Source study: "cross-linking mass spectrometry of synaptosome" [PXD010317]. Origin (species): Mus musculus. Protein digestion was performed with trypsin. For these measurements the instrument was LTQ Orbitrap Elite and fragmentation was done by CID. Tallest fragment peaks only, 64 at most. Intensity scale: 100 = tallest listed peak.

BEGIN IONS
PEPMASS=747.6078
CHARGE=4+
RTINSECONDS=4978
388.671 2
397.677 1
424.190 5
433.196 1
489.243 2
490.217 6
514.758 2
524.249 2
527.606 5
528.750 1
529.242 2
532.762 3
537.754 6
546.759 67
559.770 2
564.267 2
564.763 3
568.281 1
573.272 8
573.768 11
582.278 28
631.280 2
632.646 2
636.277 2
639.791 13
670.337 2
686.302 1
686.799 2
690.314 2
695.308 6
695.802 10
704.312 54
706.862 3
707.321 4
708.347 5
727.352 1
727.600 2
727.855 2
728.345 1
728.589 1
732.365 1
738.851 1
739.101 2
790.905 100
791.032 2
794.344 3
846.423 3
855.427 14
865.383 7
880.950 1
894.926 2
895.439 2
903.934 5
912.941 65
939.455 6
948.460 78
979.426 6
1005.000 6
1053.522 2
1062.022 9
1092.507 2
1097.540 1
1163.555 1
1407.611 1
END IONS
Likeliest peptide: RSSSAM(ox)ASANLADEPAPDVEAEDGRLGVR
Est. probability: 90%
Mods: oxidation on M6; Chemical formula: C120H199N39O48S; Calculated mass: 2986.4050 Da; Precursor error: -1.0 ppm; Explained intensity: 93%; Bond coverage: 11 of 28; Protein: Caskin-1 (Caskin1, Q6P9K8); Position in protein: 954-982; Measured neutral mass: 2986.402 Da; Order taken from the database: R1-A5, P15-A16, P17-R29
Fragment matches: [(706.862, "y13^2"), (790.905, "y15^2"), (527.606, "y15^3"), (855.427, "y16^2"), (912.941, "y17^2"), (948.460, "y18^2"), (632.646, "y18^3"), (1005.000, "y19^2"), (670.337, "y19^3"), (1062.022, "y20^2"), (708.347, "y20^3"), (1097.540, "y21^2"), (489.243, "b5"), (636.277, "b6"), (707.321, "b7"), (794.344, "b8"), (397.677, "b8^2"), (865.383, "b9"), (433.196, "b9^2"), (979.426, "b10"), (490.217, "b10^2"), (1092.507, "b11"), (546.759, "b11^2"), (1163.555, "b12"), (582.278, "b12^2"), (639.791, "b13^2"), (1407.611, "b14"), (704.312, "b14^2"), (846.423, "y16-H2O^2"), (903.934, "y17-H2O^2"), (939.455, "y18-H2O^2"), (388.671, "b8-H2O^2"), (424.190, "b9-H2O^2"), (537.754, "b11-H2O^2"), (573.272, "b12-H2O^2"), (573.768, "b12-NH3^2"), (631.280, "b13-NH3^2"), (695.308, "b14-H2O^2"), (695.802, "b14-NH3^2")]